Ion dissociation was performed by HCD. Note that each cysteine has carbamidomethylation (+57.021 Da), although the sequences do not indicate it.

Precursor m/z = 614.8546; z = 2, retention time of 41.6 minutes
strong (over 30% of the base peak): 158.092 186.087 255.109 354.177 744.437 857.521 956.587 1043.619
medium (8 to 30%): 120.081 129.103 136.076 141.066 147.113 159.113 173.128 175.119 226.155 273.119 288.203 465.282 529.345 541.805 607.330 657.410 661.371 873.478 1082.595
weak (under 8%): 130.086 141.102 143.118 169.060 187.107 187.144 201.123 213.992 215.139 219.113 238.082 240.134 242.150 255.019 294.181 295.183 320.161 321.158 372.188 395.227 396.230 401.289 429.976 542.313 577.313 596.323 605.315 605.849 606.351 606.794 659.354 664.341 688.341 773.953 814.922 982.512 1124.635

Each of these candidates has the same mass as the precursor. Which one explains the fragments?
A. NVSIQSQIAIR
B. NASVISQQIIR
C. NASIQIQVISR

Option B: NASVISQQIIR. Matched b and y ions: 2 for A, 12 for B and 5 for C.

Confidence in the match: 0.99
What each peak is: 175.119 (y1); 288.203 (y2); 401.289 (y3); 529.345 (y4); 657.410 (y5); 744.437 (y6); 857.521 (y7); 956.587 (y8); 1043.619 (y9); 186.087 (b2); 273.119 (b3); 372.188 (b4); 169.060 (b2-NH3); 255.109 (b3-H2O); 354.177 (b4-H2O); 158.092 (a2); 605.849 (prec-H2O 2+); 159.113 (int SV-CO); 173.128 (int IS-CO); 187.107 (int SV); 201.123 (int IS); 242.150 (int QI); 606.351 (prec-H2O 2+ 13C)